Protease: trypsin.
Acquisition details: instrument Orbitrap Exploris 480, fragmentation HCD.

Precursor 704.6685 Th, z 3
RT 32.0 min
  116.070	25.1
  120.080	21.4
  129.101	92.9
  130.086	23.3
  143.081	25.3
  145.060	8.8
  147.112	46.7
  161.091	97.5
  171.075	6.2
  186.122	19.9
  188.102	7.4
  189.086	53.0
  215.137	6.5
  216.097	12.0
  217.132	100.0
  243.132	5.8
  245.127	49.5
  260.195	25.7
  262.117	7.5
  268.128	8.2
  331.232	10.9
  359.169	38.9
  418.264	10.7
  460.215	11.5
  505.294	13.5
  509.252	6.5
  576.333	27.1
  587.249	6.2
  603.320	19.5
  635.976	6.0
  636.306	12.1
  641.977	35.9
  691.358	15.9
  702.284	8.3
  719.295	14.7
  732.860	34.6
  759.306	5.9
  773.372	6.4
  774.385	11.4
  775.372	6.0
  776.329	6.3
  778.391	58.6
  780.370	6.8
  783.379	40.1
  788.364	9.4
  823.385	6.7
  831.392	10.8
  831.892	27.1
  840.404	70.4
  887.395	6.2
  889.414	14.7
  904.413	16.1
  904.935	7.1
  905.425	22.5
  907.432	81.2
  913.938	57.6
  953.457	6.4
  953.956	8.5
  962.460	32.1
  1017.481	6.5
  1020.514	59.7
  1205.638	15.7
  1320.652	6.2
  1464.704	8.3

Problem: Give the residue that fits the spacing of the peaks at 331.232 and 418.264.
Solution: The separation is 87.032, consistent with serine (S) at residue mass 87.032.

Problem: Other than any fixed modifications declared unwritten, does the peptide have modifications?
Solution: None to report.

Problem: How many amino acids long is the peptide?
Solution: Residue count: 21.

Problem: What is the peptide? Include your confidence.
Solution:
#1 TSPFNTGSDGKIESDASSALK (confidence 0.99)

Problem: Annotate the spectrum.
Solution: 120.080: imm. F, 129.101: y1-H2O+, 130.086: y1-NH3+, 145.060: internal GS, 147.112: y1+, 161.091: a2+, 171.075: b2-H2O+, 186.122: internal GK, 188.102: internal NT-CO, 189.086: b2+, 215.137: internal IE-CO, 216.097: internal NT, 217.132: internal PF-CO, 243.132: internal IE, 245.127: internal PF, 260.195: y2+, 262.117: internal FN, 268.128: b3-H2O+, 331.232: y3+, 359.169: internal PFN, 418.264: y4+, 460.215: internal PFNT, 505.294: y5+, 576.333: y6+, 603.320: y12++, 641.977: y19+++, 691.358: y7+, 732.860: y15++, 778.391: y8+, 783.379: y16++, 831.392: y17-H2O++, 831.892: y17-NH3++, 840.404: y17++, 889.414: y9-H2O+, 904.935: y18-H2O++, 905.425: y18-NH3++, 907.432: y9+, 913.938: y18++, 953.457: y19-H2O++, 953.956: y19-NH3++, 962.460: y19++, 1020.514: y10+, 1205.638: y12+, 1320.652: y13+, 1464.704: y15+